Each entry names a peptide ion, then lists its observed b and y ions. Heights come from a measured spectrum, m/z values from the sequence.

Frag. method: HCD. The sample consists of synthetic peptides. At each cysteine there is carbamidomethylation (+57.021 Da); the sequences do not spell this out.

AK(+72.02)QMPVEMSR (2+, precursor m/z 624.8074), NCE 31
175.12	59	y1
272.16	100	b2
311.15	20	y5²⁺
364.19	4	b6²⁺
393.19	9	y3
400.22	48	b3
489.23	11	y8²⁺
494.24	34	b8²⁺
522.23	9	y4
531.26	10	b4
589.29	9	y9²⁺
621.30	1	y5
628.31	8	b5
718.36	71	y6
727.38	2	b6
849.40	14	y7
977.45	53	y8

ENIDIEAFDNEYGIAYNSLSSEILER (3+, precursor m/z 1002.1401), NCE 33
175.12	73	y1
244.09	39	b2
304.16	31	y2
357.18	23	b3
417.25	19	y3
472.20	13	b4
530.33	23	y4
746.40	45	y6
833.44	100	y7
946.52	54	y8
1033.55	51	y9
1147.60	77	y10
1310.66	65	y11
1381.70	87	y12
1551.80	18	y14

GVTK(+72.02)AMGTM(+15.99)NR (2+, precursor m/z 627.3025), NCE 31
157.10	59	b2
175.12	43	y1
258.14	32	b3
265.15	2	b5²⁺
289.16	13	y2
436.20	10	y3
458.26	17	b4
498.73	11	y8²⁺
529.30	15	b5
537.24	12	y4
549.26	27	y9²⁺
594.27	60	y5
660.34	7	b6
717.36	3	b7
725.31	73	y6
796.34	100	y7
818.41	2	b8
996.46	17	y8
1097.51	9	y9

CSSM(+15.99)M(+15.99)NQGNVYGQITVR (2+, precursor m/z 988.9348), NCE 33
175.12	41	y1
274.19	13	y2
375.24	63	y3
488.32	20	y4
616.38	18	y5
673.40	77	y6
836.46	78	y7
935.53	37	y8
1049.57	20	y9
1106.60	100	y10
1234.65	33	y11
1348.70	40	y12

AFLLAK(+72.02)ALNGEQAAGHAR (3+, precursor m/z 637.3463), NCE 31
175.12	26	y1
219.11	100	b2
246.16	6	y2
291.66	2	y6²⁺
332.20	58	b3
355.69	3	y7²⁺
383.21	14	y3
420.21	2	y8²⁺
440.24	42	y4
445.28	6	b4
448.72	5	y9²⁺
511.27	38	y5
516.32	4	b5
582.31	23	y6
710.37	10	y7
716.43	4	b6
733.38	1	y14²⁺
764.41	1	b15²⁺
787.47	5	b7
832.94	8	b16²⁺
839.41	5	y8
896.43	27	y9
900.56	1	b8
1014.60	1	b9
1399.76	1	b13